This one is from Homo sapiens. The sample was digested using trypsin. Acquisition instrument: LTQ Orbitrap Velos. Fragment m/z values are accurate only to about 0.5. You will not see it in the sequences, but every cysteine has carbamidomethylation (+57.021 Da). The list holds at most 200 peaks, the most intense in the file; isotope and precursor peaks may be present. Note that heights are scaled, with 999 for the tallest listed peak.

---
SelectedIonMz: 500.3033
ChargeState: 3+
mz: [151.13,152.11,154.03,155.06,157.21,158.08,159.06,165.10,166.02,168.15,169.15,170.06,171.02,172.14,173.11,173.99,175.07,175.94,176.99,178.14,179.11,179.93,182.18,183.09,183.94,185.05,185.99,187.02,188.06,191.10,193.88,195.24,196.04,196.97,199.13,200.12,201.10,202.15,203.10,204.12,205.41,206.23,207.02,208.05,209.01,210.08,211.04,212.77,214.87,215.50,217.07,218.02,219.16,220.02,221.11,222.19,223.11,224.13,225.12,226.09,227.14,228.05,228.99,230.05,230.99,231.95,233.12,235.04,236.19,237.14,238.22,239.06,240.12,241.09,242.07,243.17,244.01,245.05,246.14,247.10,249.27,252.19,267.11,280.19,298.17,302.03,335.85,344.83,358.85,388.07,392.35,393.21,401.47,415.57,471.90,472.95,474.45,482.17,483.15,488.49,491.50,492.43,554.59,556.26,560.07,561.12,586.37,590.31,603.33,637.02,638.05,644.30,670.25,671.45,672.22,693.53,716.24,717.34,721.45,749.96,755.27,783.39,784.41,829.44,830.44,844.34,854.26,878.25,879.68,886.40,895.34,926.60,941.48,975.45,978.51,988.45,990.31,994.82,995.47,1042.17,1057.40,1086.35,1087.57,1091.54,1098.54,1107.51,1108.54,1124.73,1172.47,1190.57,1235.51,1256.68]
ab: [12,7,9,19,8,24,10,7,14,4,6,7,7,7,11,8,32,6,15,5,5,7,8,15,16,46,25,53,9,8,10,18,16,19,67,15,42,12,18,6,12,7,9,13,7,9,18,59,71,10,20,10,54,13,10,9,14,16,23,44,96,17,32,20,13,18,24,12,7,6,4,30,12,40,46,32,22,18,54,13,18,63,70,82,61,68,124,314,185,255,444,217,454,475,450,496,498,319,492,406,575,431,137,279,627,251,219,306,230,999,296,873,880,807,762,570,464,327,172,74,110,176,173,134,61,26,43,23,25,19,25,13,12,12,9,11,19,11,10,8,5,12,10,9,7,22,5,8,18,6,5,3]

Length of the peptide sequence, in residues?
The peptide is 12 residues long.

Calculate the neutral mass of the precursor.
1497.888 Da. Working: subtract the proton mass 1.00728 from the m/z, then multiply by 3.

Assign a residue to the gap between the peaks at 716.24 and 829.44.
The difference is 113.20, which corresponds to leucine or isoleucine (L/I), residue mass 113.08.

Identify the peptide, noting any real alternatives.
ILK[+4.0251]EDILNYLEK[+4.0251]
P(correct): 0.99

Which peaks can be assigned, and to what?
y2: 280.19
y4: 556.26
y5: 670.25
y5²⁺: 335.85
y6: 783.39
y6²⁺: 392.35
y10²⁺: 637.02
y11²⁺: 693.53
b2: 227.14
b4: 488.49
b5: 603.33
b5²⁺: 302.03
b6: 716.24
b6²⁺: 358.85
b7: 829.44
b7²⁺: 415.57
b5-NH3: 586.37
a2: 199.13
b7 13C: 830.44